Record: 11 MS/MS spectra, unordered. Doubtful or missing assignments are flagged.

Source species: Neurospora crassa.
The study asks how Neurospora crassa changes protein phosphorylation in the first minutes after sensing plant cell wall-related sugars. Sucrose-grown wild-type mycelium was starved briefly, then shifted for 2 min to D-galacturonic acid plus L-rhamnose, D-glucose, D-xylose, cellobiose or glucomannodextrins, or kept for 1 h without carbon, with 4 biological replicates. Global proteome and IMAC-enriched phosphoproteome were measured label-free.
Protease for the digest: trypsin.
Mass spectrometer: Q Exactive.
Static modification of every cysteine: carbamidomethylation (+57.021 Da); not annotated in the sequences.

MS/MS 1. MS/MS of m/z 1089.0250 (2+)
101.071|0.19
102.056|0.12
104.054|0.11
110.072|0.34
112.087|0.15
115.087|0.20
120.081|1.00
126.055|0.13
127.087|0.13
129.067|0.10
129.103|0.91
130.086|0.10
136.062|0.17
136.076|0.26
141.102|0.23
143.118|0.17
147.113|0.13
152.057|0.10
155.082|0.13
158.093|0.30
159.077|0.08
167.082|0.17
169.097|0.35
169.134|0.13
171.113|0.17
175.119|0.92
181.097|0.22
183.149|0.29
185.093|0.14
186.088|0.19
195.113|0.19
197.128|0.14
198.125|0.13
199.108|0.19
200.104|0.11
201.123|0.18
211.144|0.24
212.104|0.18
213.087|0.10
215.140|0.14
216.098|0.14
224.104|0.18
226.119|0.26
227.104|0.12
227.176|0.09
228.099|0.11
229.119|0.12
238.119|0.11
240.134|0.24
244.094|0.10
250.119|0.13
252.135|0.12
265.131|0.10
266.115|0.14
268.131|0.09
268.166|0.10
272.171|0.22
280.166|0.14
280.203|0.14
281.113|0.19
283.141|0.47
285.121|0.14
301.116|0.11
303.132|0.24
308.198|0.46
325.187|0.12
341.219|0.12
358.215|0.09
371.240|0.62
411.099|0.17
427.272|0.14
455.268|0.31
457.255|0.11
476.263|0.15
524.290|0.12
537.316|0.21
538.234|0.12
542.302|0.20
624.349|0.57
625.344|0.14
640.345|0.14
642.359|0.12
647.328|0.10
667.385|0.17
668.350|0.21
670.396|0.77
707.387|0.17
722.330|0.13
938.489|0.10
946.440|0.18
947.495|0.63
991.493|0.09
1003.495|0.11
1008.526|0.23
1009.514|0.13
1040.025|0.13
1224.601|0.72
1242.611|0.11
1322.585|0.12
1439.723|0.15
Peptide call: NAPPLFSKPSGPFDSPS(ph)PVR (highly likely)
Backbone bonds with an ion: 8 of 19 | Protein match: Nucleoporin Nup159/Nup146 N-terminal domain-containing protein (NCU08604, Q7SDF8) | Observed mass: 2176.035 Da
Peaks accounted for: 175.119 (y1) | 371.240 (y3) | 538.234 (y4) | 722.330 (y6) | 1322.585 (y12) | 186.088 (b2) | 283.141 (b3) | 640.345 (b6) | 537.316 (y5-H3PO4) | 624.349 (y6-H3PO4) | 1224.601 (y12-H3PO4) | 1439.723 (y14-H3PO4) | 947.495 (y18-H3PO4^2+) | 265.131 (b3-H2O) | 266.115 (b3-NH3) | 158.093 (a2) | 1040.025 (prec-H3PO4^2+) | 308.198 (int. PPL) | 358.215 (int. PLF) | 455.268 (int. PPLF) | 542.302 (int. PPLFS) | 670.396 (int. PPLFSK) | 112.087 (imm(R-NH3)) | 120.081 (imm(F))

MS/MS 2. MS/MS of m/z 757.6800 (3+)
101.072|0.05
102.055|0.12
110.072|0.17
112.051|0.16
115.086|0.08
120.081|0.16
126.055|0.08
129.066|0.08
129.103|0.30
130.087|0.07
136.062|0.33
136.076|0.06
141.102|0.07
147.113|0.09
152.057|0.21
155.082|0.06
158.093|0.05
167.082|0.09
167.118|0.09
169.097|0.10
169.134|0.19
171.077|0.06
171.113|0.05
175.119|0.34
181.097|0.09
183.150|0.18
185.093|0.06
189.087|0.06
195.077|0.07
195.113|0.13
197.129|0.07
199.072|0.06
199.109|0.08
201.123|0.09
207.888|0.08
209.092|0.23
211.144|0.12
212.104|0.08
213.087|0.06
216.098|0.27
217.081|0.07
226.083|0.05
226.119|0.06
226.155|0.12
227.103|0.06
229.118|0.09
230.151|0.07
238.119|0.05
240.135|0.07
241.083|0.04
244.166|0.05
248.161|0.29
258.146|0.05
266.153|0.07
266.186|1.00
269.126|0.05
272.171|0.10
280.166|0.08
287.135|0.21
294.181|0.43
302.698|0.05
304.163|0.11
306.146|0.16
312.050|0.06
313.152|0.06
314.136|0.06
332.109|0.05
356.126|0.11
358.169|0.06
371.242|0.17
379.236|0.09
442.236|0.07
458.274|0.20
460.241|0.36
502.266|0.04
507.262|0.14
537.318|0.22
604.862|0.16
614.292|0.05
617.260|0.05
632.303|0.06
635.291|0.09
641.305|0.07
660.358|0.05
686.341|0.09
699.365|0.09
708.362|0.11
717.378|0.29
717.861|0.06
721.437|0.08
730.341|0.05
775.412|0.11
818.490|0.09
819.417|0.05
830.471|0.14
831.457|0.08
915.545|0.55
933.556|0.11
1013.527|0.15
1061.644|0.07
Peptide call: TNAANS(ph)PSVAAS(ph)PLLGSLPDTK (more likely than not) or TNAANSPS(ph)VAAS(ph)PLLGSLPDTK (less likely) or TNAANS(ph)PS(ph)VAASPLLGSLPDTK (less likely)
Positional isomers that this scan does not fully resolve.
Protein match: Chromatin modification-related protein (NCU03461, Q7RWJ4) | Observed mass: 2270.018 Da
Peaks accounted for under the best match: 147.113 (y1) | 248.161 (y2) | 460.241 (y4) | 660.358 (y6) | 717.378 (y7) | 830.471 (y8) | 216.098 (b2) | 287.135 (b3) | 358.169 (b4) | 129.103 (y1-H2O) | 130.087 (y1-NH3) | 230.151 (y2-H2O) | 699.365 (y7-H2O) | 199.072 (b2-NH3) | 269.126 (b3-H2O)

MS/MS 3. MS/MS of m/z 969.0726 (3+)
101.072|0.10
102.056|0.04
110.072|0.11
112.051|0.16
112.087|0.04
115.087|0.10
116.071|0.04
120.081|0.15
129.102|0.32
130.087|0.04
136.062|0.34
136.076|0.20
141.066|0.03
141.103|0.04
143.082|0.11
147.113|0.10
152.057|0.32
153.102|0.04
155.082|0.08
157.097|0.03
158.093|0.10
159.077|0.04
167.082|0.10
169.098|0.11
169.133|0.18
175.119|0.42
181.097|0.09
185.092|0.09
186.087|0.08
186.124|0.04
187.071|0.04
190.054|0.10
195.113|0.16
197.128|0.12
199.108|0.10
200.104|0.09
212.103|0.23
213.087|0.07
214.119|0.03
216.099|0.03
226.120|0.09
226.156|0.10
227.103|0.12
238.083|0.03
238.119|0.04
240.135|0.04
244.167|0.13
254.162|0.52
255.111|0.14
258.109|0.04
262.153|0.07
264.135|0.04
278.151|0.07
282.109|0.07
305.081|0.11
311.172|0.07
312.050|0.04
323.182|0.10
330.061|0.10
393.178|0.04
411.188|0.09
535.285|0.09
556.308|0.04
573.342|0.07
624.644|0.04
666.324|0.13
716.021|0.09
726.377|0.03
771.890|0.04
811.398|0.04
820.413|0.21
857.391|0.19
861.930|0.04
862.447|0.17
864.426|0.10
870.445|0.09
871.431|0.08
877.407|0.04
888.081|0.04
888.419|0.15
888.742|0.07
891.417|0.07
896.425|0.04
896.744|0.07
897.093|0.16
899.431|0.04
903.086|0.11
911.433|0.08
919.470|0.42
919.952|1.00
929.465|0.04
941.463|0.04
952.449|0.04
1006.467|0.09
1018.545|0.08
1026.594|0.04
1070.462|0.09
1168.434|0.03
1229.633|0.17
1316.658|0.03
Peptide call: RPS(ph)GGSM(ox)MGQT(ph)PPESPNVGPVMGTTTR (about even) or RPSGGS(ph)M(ox)MGQT(ph)PPESPNVGPVMGTTTR (about even)
Positional isomers that this scan does not fully resolve.
Protein match: CSI2 protein (NCU04160, Q1K7K2) | Observed mass: 2904.196 Da
Peaks accounted for under the best match: 175.119 (y1) | 535.285 (y5) | 666.324 (y6) | 862.447 (y8) | 919.470 (y9) | 1018.545 (y10) | 1229.633 (y12) | 1316.658 (y13) | 771.890 (y15^2+) | 820.413 (y16^2+) | 254.162 (b2) | 158.093 (y1-NH3) | 811.398 (y16-H2O^2+) | 861.930 (y17-H3PO4^2+) | 323.182 (b3-H3PO4) | 1168.434 (b11-H3PO4) | 311.172 (int. PNV) | 411.188 (int. PPES) | 101.072 (imm(Q)) | 102.056 (imm(E)) | 112.087 (imm(R-NH3))

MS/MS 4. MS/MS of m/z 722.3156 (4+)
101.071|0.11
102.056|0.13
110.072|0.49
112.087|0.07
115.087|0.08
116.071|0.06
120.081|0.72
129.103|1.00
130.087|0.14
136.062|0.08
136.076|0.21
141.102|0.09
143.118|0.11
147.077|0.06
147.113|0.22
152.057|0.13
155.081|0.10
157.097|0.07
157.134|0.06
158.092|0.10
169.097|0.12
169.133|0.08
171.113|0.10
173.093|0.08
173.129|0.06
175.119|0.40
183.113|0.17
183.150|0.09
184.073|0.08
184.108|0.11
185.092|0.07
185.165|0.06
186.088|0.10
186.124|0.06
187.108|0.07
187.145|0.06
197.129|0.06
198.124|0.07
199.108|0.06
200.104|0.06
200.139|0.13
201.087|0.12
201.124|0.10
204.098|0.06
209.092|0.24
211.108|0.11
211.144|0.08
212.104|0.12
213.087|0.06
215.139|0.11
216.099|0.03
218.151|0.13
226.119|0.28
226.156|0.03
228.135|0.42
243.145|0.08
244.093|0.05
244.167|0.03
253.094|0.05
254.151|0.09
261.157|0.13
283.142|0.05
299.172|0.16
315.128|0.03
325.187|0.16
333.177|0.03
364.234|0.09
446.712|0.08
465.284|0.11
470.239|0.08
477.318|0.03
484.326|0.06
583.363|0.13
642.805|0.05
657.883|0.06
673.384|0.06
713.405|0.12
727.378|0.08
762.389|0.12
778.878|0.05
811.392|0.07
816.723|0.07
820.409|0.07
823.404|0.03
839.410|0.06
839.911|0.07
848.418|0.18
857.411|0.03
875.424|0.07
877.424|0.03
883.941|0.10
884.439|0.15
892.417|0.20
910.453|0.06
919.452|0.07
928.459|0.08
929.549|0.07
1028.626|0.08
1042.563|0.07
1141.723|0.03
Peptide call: NKGS(ph)TES(ph)LRPKDEPSAHPNYQENK (about even) or NKGST(ph)ES(ph)LRPKDEPSAHPNYQENK (less likely) or NKGS(ph)T(ph)ESLRPKDEPSAHPNYQENK (less likely)
Positional isomers that this scan does not fully resolve.
Observed mass: 2885.233 Da
Peaks accounted for under the best match: 147.113 (y1) | 261.157 (y2) | 892.417 (y7) | 446.712 (y7^2+) | 642.805 (y11^2+) | 877.424 (y15^2+) | 243.145 (b2) | 129.103 (y1-H2O) | 130.087 (y1-NH3) | 226.119 (b2-NH3) | 283.142 (b3-NH3) | 470.239 (b5-H3PO4) | 101.071 (imm(Q)) | 102.056 (imm(E)) | 110.072 (imm(H)) | 112.087 (imm(R-NH3)) | 136.076 (imm(Y))

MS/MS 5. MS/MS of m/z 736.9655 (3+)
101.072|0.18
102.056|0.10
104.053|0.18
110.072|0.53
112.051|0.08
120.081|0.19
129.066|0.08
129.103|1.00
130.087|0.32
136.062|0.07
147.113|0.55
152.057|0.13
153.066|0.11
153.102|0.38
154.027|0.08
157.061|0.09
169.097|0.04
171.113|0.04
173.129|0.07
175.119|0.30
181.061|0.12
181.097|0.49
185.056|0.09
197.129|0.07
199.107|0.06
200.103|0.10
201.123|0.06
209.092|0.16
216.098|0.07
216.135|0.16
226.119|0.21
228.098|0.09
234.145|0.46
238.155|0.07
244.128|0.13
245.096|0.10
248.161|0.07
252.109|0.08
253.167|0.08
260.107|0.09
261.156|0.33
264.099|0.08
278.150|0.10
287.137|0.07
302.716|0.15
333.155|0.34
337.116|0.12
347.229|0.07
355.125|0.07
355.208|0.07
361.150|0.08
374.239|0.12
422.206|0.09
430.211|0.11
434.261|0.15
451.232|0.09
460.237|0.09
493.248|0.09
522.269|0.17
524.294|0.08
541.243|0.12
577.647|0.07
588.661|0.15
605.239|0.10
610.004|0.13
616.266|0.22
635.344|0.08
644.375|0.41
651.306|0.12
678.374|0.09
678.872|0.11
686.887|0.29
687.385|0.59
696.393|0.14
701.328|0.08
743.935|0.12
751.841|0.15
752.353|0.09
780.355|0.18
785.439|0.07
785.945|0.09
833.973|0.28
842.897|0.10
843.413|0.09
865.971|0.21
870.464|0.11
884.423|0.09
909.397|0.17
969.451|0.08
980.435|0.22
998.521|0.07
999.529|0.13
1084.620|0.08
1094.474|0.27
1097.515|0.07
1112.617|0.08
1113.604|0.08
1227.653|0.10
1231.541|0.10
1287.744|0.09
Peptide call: AS(ph)STS(ph)LTGLHNAEEEAFER (about even) or ASS(ph)TS(ph)LTGLHNAEEEAFER (less likely) or ASST(ph)S(ph)LTGLHNAEEEAFER (less likely) or AS(ph)ST(ph)SLTGLHNAEEEAFER (less likely)
Positional isomers that this scan does not fully resolve.
Protein match: Uncharacterized protein (NCU01487, Q7RXU5) | Observed mass: 2207.875 Da
Peaks accounted for under the best match: 175.119 (y1) | 451.232 (y3) | 226.119 (y3^2+) | 522.269 (y4) | 651.306 (y5) | 780.355 (y6) | 909.397 (y7) | 980.435 (y8) | 1094.474 (y9) | 1231.541 (y10) | 616.266 (y10^2+) | 701.328 (y12^2+) | 751.841 (y13^2+) | 287.137 (y2-NH3) | 842.897 (y15-H3PO4^2+) | 228.098 (b3-H3PO4) | 102.056 (imm(E)) | 110.072 (imm(H)) | 120.081 (imm(F))

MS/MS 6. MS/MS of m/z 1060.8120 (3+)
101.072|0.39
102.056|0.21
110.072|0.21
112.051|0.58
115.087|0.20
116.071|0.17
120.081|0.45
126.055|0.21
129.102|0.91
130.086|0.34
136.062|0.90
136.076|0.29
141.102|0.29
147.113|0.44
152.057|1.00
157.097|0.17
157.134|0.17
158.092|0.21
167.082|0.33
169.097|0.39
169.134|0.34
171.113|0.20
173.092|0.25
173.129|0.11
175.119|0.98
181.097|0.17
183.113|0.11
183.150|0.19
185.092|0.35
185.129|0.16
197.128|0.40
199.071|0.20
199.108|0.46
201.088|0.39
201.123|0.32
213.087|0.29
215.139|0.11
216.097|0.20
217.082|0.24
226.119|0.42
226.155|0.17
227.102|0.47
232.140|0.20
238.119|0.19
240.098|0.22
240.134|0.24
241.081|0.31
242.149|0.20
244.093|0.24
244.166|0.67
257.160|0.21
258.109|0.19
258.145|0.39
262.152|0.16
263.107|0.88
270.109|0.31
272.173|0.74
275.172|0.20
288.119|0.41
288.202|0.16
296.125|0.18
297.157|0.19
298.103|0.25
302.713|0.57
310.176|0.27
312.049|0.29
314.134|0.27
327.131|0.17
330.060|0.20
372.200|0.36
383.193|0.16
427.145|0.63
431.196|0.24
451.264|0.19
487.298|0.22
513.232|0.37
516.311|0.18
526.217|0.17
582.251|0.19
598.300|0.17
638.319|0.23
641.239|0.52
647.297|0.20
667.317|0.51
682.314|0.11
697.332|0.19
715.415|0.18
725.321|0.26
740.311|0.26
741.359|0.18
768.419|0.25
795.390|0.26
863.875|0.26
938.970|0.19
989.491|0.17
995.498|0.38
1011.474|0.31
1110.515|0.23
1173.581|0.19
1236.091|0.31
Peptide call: SQRPES(ph)PDREESS(ph)PPAQGVIIEDQLQK (more likely than not) or SQRPES(ph)PDREES(ph)SPPAQGVIIEDQLQK (less likely)
Positional isomers that this scan does not fully resolve.
Protein match: Cell cycle control protein cwf19 (NCU04505, Q7RY58) | Observed mass: 3179.414 Da
Peaks accounted for under the best match: 147.113 (y1) | 275.172 (y2) | 516.311 (y4) | 768.419 (y14^2+) | 216.097 (b2) | 372.200 (b3) | 598.300 (b5) | 129.102 (y1-H2O) | 130.086 (y1-NH3) | 257.160 (y2-H2O) | 258.145 (y2-NH3) | 199.071 (b2-NH3) | 667.317 (b6-H3PO4) | 647.297 (b11-H3PO4^2+) | 101.072 (imm(Q)) | 102.056 (imm(E))

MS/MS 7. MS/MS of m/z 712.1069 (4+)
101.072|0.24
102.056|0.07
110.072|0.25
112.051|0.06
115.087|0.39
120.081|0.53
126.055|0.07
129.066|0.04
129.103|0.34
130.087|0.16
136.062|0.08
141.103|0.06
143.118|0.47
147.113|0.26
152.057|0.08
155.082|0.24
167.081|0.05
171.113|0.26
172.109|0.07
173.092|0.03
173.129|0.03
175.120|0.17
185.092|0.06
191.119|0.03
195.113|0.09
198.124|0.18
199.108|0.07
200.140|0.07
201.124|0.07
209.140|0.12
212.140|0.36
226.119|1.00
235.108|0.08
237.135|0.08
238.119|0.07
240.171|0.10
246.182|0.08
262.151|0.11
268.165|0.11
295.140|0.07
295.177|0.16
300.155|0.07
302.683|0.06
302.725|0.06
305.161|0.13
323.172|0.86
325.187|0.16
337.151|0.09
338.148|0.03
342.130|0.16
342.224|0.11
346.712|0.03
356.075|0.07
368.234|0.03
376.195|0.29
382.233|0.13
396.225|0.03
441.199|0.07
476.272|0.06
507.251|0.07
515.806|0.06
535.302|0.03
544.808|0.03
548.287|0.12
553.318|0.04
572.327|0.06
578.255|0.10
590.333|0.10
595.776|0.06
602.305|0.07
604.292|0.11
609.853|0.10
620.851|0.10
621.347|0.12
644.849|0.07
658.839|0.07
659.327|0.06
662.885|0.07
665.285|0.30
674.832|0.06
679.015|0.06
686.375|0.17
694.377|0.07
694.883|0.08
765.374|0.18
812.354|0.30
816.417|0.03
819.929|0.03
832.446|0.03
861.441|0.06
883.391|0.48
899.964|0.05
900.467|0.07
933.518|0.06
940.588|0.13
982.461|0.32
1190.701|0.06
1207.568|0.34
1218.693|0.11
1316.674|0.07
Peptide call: GRKPS(ph)ALASTPGLPPQPQVAFSSDNSR (almost certain)
Backbone bonds with an ion: 13 of 26 | Protein match: Glucose-6-phosphate 1-epimerase (NCU02786, V5IRA9) | Observed mass: 2844.398 Da
Peaks accounted for: 175.120 (y1) | 262.151 (y2) | 376.195 (y3) | 578.255 (y5) | 665.285 (y6) | 812.354 (y7) | 883.391 (y8) | 982.461 (y9) | 1207.568 (y11) | 604.292 (y11^2+) | 765.374 (y14^2+) | 342.224 (b3) | 861.441 (b8) | 602.305 (b12^2+) | 1316.674 (b13) | 658.839 (b13^2+) | 819.929 (b16^2+) | 595.776 (y11-NH3^2+) | 346.712 (b7-H3PO4^2+) | 382.233 (b8-H3PO4^2+) | 476.272 (b10-H3PO4^2+) | 553.318 (b12-H3PO4^2+) | 1218.693 (b13-H3PO4) | 609.853 (b13-H3PO4^2+) | 268.165 (int. PGL) | 323.172 (int. PPQ) | 325.187 (int. PQV) | 396.225 (int. PQVA) | 548.287 (int. PPQPQ) | 590.333 (int. PGLPPQ) | 101.072 (imm(Q)) | 120.081 (imm(F))

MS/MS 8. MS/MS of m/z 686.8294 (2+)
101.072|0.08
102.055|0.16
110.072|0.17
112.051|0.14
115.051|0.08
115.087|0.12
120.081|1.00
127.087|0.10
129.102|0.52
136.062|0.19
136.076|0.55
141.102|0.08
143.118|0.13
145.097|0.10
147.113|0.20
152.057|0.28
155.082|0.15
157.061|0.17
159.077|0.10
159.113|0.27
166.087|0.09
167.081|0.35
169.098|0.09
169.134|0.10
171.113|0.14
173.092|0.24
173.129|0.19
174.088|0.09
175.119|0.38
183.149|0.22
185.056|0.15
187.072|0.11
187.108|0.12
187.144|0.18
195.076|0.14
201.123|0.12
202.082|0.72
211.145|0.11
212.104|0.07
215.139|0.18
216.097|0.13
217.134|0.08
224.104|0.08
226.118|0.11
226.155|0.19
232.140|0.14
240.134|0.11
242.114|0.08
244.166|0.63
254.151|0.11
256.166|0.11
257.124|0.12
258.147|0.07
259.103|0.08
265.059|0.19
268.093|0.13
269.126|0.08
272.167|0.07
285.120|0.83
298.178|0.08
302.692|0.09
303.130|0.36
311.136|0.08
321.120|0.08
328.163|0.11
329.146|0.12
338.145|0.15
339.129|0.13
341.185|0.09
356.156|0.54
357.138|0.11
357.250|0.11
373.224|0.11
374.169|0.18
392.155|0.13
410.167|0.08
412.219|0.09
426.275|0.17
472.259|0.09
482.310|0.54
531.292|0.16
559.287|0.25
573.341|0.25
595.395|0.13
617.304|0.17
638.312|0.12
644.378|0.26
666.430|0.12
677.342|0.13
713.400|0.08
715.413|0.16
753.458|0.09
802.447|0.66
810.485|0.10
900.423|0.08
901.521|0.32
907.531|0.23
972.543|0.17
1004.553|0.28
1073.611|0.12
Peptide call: SNTAVSAAFS(ph)LPK (almost certain)
Backbone bonds with an ion: 7 of 12 | Protein match: RING-type domain-containing protein (NCU02112, Q7SDM2) | Observed mass: 1371.644 Da
Peaks accounted for: 147.113 (y1) | 244.166 (y2) | 357.250 (y3) | 900.423 (y8) | 202.082 (b2) | 303.130 (b3) | 374.169 (b4) | 129.102 (y1-H2O) | 226.155 (y2-H2O) | 426.275 (y4-H3PO4) | 573.341 (y5-H3PO4) | 644.378 (y6-H3PO4) | 715.413 (y7-H3PO4) | 802.447 (y8-H3PO4) | 901.521 (y9-H3PO4) | 972.543 (y10-H3PO4) | 185.056 (b2-NH3) | 285.120 (b3-H2O) | 356.156 (b4-H2O) | 357.138 (b4-NH3) | 174.088 (a2) | 240.134 (int. AVS-H2O) | 258.147 (int. AVS) | 120.081 (imm(F))

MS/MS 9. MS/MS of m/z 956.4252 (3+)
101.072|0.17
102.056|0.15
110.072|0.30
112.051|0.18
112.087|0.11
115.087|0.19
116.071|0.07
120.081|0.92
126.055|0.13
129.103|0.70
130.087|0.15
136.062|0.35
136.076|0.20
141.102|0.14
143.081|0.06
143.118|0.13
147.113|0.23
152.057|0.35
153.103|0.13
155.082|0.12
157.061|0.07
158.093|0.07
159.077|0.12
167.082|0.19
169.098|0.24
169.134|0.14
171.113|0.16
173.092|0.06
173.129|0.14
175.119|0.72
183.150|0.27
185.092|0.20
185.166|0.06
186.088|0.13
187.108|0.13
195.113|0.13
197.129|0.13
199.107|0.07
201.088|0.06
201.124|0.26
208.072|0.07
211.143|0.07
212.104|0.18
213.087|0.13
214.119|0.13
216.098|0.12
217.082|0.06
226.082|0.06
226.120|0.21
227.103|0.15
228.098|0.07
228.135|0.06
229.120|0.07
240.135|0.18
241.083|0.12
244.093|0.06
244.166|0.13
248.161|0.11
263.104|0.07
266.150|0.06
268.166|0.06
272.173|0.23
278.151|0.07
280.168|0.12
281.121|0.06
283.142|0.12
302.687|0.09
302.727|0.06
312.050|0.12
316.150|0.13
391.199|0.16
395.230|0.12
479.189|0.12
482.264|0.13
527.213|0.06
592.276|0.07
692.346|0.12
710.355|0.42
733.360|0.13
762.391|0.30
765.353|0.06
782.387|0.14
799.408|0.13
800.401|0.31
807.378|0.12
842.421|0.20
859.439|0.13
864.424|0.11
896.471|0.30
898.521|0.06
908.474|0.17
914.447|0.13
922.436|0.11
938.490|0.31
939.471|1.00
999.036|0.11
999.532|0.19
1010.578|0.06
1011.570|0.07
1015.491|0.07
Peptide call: SSADTT(ph)PPPQLDTLSNM(ox)TGFPMSFTK (less likely) or SSADTTPPPQLDTLS(ph)NM(ox)TGFPMSFTK (less likely) or S(ph)SADTTPPPQLDTLSNM(ox)TGFPMSFTK (less likely) or SSADT(ph)TPPPQLDTLSNM(ox)TGFPMSFTK (less likely)
Positional isomers that this scan does not fully resolve.
Observed mass: 2866.254 Da
Peaks accounted for under the best match: 147.113 (y1) | 248.161 (y2) | 395.230 (y3) | 482.264 (y4) | 710.355 (y6) | 914.447 (y8) | 1015.491 (y9) | 129.103 (y1-H2O) | 130.087 (y1-NH3) | 116.071 (y2-NH3^2+) | 692.346 (y6-H2O) | 157.061 (b2-H2O) | 228.098 (b3-H2O) | 101.072 (imm(Q)) | 120.081 (imm(F))

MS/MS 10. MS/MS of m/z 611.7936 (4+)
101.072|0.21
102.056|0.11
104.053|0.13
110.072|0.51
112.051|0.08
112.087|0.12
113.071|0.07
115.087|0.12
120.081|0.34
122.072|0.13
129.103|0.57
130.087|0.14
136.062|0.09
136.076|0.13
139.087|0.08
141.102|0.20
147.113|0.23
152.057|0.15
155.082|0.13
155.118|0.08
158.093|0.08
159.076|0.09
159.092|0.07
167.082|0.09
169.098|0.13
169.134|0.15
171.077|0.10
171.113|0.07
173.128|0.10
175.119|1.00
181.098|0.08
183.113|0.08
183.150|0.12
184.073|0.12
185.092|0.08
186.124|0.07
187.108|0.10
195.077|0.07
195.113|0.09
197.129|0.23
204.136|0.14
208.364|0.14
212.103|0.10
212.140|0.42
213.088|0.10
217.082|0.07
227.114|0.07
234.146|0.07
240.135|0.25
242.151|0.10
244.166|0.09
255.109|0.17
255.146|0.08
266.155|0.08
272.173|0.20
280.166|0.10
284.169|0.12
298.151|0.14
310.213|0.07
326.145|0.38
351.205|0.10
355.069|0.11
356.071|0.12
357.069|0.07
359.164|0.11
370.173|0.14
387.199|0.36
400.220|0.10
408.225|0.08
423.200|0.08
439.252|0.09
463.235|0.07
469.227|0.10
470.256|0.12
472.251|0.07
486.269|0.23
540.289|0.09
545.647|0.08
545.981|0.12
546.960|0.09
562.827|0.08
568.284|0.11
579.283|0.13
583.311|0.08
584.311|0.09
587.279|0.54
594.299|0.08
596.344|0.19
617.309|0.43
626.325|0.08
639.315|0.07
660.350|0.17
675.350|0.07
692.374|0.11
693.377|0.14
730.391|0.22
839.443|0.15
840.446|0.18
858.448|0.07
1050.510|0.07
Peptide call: GGS(ph)AAPPPLKEGEDSLQIMVPDR (highly likely) or GGSAAPPPLKEGEDS(ph)LQIMVPDR (less likely)
Positional isomers that this scan does not fully resolve.
Backbone bonds with an ion: 6 of 22 | Protein match: Far upstream element-binding protein 2 (NCU09352, Q7S2N6) | Observed mass: 2443.145 Da
Peaks accounted for under the best match: 175.119 (y1) | 387.199 (y3) | 486.269 (y4) | 617.309 (y5) | 730.391 (y6) | 858.448 (y7) | 158.093 (y1-NH3) | 370.173 (y3-NH3) | 840.446 (y7-H2O) | 184.073 (b3-H3PO4) | 255.109 (b4-H3PO4) | 326.145 (b5-H3PO4) | 423.200 (b6-H3PO4) | 240.135 (int. AAP) | 101.072 (imm(Q)) | 102.056 (imm(E)) | 104.053 (imm(M)) | 112.087 (imm(R-NH3))

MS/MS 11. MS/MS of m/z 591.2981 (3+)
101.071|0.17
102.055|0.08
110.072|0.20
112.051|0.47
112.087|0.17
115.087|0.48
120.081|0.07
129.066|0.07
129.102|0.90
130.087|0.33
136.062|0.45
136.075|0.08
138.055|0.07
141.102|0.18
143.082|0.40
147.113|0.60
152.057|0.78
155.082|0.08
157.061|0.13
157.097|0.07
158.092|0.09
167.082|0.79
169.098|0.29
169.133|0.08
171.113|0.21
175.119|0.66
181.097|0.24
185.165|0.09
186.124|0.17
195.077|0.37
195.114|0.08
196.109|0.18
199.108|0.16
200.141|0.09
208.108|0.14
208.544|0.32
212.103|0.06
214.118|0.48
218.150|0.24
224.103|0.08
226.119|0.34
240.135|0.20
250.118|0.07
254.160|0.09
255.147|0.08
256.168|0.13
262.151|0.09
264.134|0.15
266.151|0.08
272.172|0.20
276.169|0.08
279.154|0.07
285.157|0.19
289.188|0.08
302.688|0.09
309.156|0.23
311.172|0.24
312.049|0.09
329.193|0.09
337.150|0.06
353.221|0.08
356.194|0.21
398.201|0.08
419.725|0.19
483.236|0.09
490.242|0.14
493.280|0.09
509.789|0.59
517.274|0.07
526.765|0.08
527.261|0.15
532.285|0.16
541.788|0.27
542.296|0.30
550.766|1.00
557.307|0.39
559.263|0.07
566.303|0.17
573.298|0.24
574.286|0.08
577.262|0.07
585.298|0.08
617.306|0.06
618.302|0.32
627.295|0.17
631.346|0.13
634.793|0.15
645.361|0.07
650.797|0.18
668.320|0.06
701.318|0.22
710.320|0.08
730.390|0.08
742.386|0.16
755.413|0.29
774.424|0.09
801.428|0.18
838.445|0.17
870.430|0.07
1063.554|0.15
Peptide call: AAAAAALAPQT(ph)PTPSTPR (almost certain)
Backbone bonds with an ion: 8 of 17 | Protein match: Kinesin-like protein KIF22 (NCU05028, Q7RX60) | Observed mass: 1770.872 Da
Peaks accounted for: 175.119 (y1) | 272.172 (y2) | 557.307 (y5) | 279.154 (y5^2+) | 755.413 (y7) | 143.082 (b2) | 214.118 (b3) | 285.157 (b4) | 356.194 (b5) | 158.092 (y1-NH3) | 254.160 (y2-H2O) | 255.147 (y2-NH3) | 838.445 (y8-H3PO4) | 419.725 (y8-H3PO4^2+) | 1063.554 (y10-H3PO4) | 532.285 (y10-H3PO4^2+) | 196.109 (b3-H2O) | 115.087 (a2) | 186.124 (a3) | 585.298 (prec-H2O^3+) | 256.168 (int. AAL) | 353.221 (int. ALAP) | 101.071 (imm(Q)) | 112.087 (imm(R-NH3))